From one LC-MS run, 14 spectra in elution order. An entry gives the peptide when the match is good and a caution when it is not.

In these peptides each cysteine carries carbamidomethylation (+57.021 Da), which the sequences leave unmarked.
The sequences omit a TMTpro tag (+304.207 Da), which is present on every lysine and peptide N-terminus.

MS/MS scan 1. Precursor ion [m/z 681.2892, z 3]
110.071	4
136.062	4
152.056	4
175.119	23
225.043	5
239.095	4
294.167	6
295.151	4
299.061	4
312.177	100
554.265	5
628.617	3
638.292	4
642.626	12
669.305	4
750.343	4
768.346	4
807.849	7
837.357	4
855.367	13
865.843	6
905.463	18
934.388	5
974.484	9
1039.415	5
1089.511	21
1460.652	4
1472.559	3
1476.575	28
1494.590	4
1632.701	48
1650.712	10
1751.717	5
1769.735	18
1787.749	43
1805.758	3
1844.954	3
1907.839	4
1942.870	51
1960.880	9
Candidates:
* AEREDS[+79.9663]DGEGQGN[+0.9840]HR (highly likely)
Calculated monoisotopic mass: 2040.8459 Da
Matched intensity: 53%
Ions assigned:
110.07	immonium H
175.12	y1
294.17	y2-H2O
295.15	y2-NH3
312.18	y2
638.29	b9-H3PO4++
669.31	y6
837.36	y8-H2O
855.37	y8
865.84	b13++
905.46	b5
974.48	b6-H3PO4
1039.42	y10-H3PO4
1089.51	b7-H3PO4
1460.65	b11-H3PO4
1632.70	b13-H3PO4

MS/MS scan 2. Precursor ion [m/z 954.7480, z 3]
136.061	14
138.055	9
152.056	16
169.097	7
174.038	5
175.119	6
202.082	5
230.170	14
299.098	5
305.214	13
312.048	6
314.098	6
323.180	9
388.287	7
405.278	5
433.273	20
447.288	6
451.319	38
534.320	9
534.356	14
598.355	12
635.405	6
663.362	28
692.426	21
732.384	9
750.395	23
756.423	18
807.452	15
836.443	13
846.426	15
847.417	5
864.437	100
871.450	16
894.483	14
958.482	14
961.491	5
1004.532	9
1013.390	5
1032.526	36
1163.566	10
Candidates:
* QTESNPAMSNS[+79.9663]DEESN[+0.9840]GTM[+15.9949]K (highly likely)
Calculated monoisotopic mass: 2861.2229 Da
Matched intensity: 82%
Ions assigned:
169.10	int(PA)
202.08	int(SN)
305.21	intact tag
405.28	a1
433.27	b1
451.32	y1
534.32	b2
534.36	y2-CH4SO
598.36	y2
635.41	y3-CH4SO
663.36	b3
692.43	y4-CH4SO
732.38	b4-H2O
750.40	b4
756.42	y4
807.45	y5-CH4SO
836.44	a5
846.43	b5-H2O
847.42	b5-NH3
864.44	b5
871.45	y5
894.48	y6-CH4SO
958.48	y6
961.49	b6
1004.53	a7
1032.53	b7
1163.57	b8

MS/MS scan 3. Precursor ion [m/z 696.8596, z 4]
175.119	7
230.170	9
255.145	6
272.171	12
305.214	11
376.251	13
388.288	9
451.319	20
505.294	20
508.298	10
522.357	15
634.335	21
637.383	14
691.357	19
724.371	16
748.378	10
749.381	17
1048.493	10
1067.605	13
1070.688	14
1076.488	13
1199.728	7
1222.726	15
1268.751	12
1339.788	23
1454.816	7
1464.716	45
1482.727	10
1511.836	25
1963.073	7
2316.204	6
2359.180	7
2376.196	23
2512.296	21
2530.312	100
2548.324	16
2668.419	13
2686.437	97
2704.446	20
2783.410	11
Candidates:
* KEIQN[+0.9840]GT[+79.9663]LRESDSEHVPR (highly likely)
Calculated monoisotopic mass: 2783.4100 Da
Matched intensity: 18%
Ions assigned:
175.12	y1
255.15	y2-NH3
272.17	y2
305.21	intact tag
508.30	y4
724.37	y6
1222.73	b5
1464.72	y13-H3PO4
1963.07	b12-H3PO4
2316.20	b15-H3PO4

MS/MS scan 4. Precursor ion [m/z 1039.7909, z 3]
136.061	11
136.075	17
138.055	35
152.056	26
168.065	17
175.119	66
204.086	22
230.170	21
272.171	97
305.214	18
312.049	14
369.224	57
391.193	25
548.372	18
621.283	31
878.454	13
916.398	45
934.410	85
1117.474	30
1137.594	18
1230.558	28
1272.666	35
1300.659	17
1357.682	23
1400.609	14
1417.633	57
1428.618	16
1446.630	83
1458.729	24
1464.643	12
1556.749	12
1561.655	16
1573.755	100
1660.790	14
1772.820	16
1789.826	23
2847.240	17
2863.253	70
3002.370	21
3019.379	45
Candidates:
* RGPNYTSGYGTN[+0.9840]S[+79.9663]ELSNPSETESER (highly likely)
Calculated monoisotopic mass: 3116.3533 Da
Matched intensity: 51%
Ions assigned:
136.08	immonium Y
175.12	y1
305.21	intact tag
391.19	y3
621.28	y5
916.40	y8-H2O
934.41	y8
1117.47	y10-H2O
1137.59	b8
1230.56	y11-H2O
1272.67	a9
1300.66	b9
1357.68	b10
1446.63	y13-H3PO4
1458.73	b11
1561.66	y14-H3PO4
1573.76	b12

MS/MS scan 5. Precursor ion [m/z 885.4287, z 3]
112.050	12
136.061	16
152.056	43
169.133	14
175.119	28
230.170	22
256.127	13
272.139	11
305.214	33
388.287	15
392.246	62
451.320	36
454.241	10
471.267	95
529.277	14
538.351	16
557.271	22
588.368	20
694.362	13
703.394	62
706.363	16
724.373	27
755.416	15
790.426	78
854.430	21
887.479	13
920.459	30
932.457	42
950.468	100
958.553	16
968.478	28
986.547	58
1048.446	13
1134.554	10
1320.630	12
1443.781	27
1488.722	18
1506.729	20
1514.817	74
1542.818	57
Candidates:
* SPVDSPVPASM[+15.9949]FAPEPSS[+79.9663]PGAAR (more likely than not)
* SPVDSPVPASM[+15.9949]FAPEPS[+79.9663]SPGAAR (less likely)
The doubt is over which residue is modified.
Ions assigned for the leading candidate:
175.12	y1
256.13	int(PAS)
305.21	intact tag
392.25	b1
454.24	y5-NH3
471.27	y5
588.37	b3
703.39	b4
724.37	y8-H3PO4
790.43	b5
887.48	b6
950.47	y10-H3PO4
958.55	a7
986.55	b7
1048.45	y10
1542.82	b13-CH4SO

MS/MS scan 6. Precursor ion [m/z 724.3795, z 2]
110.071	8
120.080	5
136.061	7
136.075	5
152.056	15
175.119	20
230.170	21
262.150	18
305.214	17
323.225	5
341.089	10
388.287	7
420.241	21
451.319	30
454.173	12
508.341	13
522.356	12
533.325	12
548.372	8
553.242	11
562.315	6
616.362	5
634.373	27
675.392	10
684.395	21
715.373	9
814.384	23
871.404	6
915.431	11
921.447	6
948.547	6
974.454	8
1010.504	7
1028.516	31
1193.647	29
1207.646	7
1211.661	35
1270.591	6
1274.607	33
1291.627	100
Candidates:
* DITPY[+79.9663]LVSR (almost certain)
Calculated monoisotopic mass: 1446.7444 Da
Matched intensity: 38%
Ions assigned:
136.08	immonium Y
175.12	y1
262.15	y2
305.21	intact tag
420.24	b1
454.17	int(PY[+79.9663]L)
533.33	b2
553.24	int(PY[+79.9663]LV)
616.36	b3-H2O
634.37	b3
675.39	precursor-H3PO4++
715.37	precursor-H2O++
814.38	y6
915.43	y7
974.45	b5
1010.50	y8-H2O
1028.52	y8

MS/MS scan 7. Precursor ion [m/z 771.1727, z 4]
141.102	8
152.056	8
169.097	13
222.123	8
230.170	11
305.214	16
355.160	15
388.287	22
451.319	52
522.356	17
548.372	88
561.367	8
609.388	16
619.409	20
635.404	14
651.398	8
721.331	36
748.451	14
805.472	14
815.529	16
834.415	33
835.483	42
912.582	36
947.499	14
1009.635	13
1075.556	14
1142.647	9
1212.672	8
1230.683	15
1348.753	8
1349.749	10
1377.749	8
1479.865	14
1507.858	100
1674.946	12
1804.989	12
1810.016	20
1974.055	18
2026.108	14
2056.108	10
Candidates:
* ADDDIIQKPAETS[+79.9663]PPPVAPK (highly likely)
* ADDDIIQKPAET[+79.9663]SPPPVAPK (less likely)
The doubt is over which residue is modified.
Calculated monoisotopic mass: 3080.6617 Da
Matched intensity: 61%
Ions assigned for the leading candidate:
141.10	int(PA-CO)
169.10	int(PA)
305.21	intact tag
451.32	y1
548.37	y2
561.37	int(QK)
619.41	y3
721.33	b4
815.53	y5
834.42	b5
912.58	y6
947.50	b6
1009.64	y7
1075.56	b7
1479.87	a8
1507.86	b8
1804.99	b11

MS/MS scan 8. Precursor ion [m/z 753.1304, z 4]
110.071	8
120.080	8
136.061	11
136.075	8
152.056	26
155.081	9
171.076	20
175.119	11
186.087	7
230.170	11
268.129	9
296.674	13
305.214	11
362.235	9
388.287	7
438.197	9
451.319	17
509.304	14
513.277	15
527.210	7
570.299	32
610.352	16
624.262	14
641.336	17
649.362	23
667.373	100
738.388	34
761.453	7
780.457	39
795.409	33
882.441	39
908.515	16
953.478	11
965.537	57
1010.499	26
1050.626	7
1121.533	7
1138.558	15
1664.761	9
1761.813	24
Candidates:
* GFTGLQGLP[+15.9949]GPP[+15.9949]GPSGDQGASGPAGPSGPR (about even)
Ions assigned:
120.08	immonium F
155.08	int(GP)
171.08	int(P[+15.9949]G)
175.12	y1
186.09	int(QG)
268.13	int(P[+15.9949]GP)
305.21	intact tag
362.24	b1
438.20	int(P[+15.9949]GPP[+15.9949]G)
509.30	b2
513.28	y5
527.21	int(P[+15.9949]GPSGD)
570.30	y6
610.35	b3
641.34	y7
649.36	b4-H2O
667.37	b4
738.39	y8
780.46	b5
795.41	y9
882.44	y10
908.52	b6
953.48	y11
965.54	b7
1010.50	y12
1121.53	y13-NH3
1138.56	y13
1664.76	y19
1761.81	y20

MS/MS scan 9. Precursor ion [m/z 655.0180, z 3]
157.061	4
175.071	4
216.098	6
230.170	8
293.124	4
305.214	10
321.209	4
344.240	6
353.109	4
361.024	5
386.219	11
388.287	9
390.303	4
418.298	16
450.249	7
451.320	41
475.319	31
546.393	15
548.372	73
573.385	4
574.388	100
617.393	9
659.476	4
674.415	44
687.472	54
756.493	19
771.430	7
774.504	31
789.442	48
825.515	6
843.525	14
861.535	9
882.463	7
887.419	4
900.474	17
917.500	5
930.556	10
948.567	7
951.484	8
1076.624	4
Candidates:
* LGVLSSSQN[+0.9840]GS[+79.9663]PK (highly likely)
Calculated monoisotopic mass: 1962.0320 Da
Matched intensity: 84%
Ions assigned:
157.06	int(SS-H2O)
175.07	int(SS)
216.10	int(SQ)
305.21	intact tag
390.30	a1
418.30	b1
451.32	y1
475.32	b2
546.39	a3
548.37	y2
574.39	b3
617.39	y3-H3PO4
659.48	a4
674.42	y4-H3PO4
687.47	b4
756.49	b5-H2O
774.50	b5
789.44	y5-H3PO4
843.53	b6-H2O
861.54	b6
887.42	y5
917.50	y6-H3PO4
930.56	b7-H2O
948.57	b7
1076.62	b8

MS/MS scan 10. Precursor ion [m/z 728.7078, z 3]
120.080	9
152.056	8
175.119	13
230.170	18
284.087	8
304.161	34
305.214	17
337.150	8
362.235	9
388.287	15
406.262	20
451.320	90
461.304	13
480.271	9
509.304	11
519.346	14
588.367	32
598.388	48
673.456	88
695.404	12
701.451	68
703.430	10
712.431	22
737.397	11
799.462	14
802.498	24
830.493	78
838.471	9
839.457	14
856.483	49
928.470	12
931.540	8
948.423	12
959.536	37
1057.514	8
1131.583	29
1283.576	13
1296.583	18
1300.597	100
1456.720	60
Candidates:
* TLS[+79.9663]LEEN[+0.9840]GVGSNFK (highly likely)
Calculated monoisotopic mass: 2183.1008 Da
Matched intensity: 54%
Ions assigned:
120.08	immonium F
305.21	intact tag
406.26	b1
451.32	y1
519.35	b2
588.37	b3-H3PO4
598.39	y2
695.40	y3-NH3
701.45	b4-H3PO4
712.43	y3
799.46	y4
830.49	b5-H3PO4
838.47	y5-H2O
839.46	y5-NH3
856.48	y5
928.47	b5
959.54	b6-H3PO4
1057.51	b6
1131.58	b8-H3PO4

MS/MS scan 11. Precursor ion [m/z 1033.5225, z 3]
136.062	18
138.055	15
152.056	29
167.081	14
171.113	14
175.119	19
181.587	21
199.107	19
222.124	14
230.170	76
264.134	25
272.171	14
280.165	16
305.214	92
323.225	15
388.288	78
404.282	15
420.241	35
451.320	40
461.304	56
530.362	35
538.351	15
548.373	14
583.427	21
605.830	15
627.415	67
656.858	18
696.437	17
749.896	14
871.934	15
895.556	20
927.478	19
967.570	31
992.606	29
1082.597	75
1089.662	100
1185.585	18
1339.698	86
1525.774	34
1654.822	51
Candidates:
* DKDDQEWESTS[+79.9663]PPKPTVF (more likely than not)
* DKDDQEWEST[+79.9663]SPPKPTVF (less likely)
* DKDDQEWES[+79.9663]TSPPKPTVF (less likely)
The doubt is over which residue is modified.
Ions assigned for the leading candidate:
305.21	intact tag
420.24	b1
605.83	b5++
627.42	int(PPK)
895.56	y5
967.57	b3
992.61	y6
1082.60	b4
1089.66	y7
1339.70	b6
1525.77	b7
1654.82	b8

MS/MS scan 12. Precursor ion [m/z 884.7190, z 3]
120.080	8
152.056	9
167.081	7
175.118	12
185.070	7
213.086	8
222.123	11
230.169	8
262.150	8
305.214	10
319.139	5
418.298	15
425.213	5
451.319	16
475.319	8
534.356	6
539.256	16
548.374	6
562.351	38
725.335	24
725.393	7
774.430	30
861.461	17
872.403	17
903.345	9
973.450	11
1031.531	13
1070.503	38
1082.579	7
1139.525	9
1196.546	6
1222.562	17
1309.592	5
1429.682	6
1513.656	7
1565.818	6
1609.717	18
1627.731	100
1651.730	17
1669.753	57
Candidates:
* LGSPDSTS[+79.9663]PSTS[+79.9663]PTFWNYSR at M+1 (more likely than not)
* LGSPDST[+79.9663]SPSTS[+79.9663]PTFWNYSR at M+1 (less likely)
* LGSPDSTSPS[+79.9663]TS[+79.9663]PTFWNYSR at M+1 (less likely)
The doubt is over which residue is modified.
Ions assigned for the leading candidate:
120.08	immonium F
175.12	y1
213.09	int(PD)
262.15	y2
305.21	intact tag
418.30	b1
425.21	y3
475.32	b2
534.36	a3
539.26	y4
562.35	b3
725.34	y5
774.43	b5
861.46	b6
872.40	y6
973.45	y7
1031.53	b8-H3PO4
1070.50	y8
1139.53	y9-H3PO4

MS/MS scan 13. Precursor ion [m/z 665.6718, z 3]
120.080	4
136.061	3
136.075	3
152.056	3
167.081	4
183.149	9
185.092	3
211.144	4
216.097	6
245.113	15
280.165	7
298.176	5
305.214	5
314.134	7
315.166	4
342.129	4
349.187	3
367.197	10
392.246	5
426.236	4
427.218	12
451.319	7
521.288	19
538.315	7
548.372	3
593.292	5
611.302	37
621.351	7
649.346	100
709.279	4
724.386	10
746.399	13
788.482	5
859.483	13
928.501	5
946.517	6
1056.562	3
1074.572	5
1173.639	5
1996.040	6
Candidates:
* SEQPLSQVLPSLS[+79.9663]PE (highly likely)
Calculated monoisotopic mass: 1993.9934 Da
Matched intensity: 83%
Ions assigned:
167.08	int(PS-H2O)
183.15	int(PL-CO)
185.09	int(PS)
211.14	int(PL)
216.10	int(SQ)
245.11	y2
280.17	int(PLS-H2O)
298.18	int(PLS)
305.21	intact tag
314.13	y3-H3PO4
315.17	int(SQV)
392.25	b1
426.24	int(QPLS)
427.22	y4-H3PO4
521.29	b2
611.30	y6-H3PO4
621.35	a3
649.35	b3
709.28	y6
724.39	y7-H3PO4
746.40	b4
859.48	b5
928.50	b6-H2O
946.52	b6
1056.56	b7-H2O
1074.57	b7
1173.64	b8

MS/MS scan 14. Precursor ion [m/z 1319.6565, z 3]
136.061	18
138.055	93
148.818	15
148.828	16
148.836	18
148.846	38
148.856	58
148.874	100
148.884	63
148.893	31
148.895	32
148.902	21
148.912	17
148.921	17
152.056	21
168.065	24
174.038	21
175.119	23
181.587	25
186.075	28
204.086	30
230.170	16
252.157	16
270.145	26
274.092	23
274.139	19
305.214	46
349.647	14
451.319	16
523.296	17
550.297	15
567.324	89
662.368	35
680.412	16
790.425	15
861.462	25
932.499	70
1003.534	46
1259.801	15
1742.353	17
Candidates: no peptide assigned

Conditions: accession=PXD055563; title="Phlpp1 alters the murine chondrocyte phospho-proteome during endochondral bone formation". This one is from Mus musculus. Experimental condition: material: chondrocytes; extract: phosphopeptide enriched (Fe-NTA); fraction: 07. Protease used: trypsin. MS used: Orbitrap Fusion Lumos.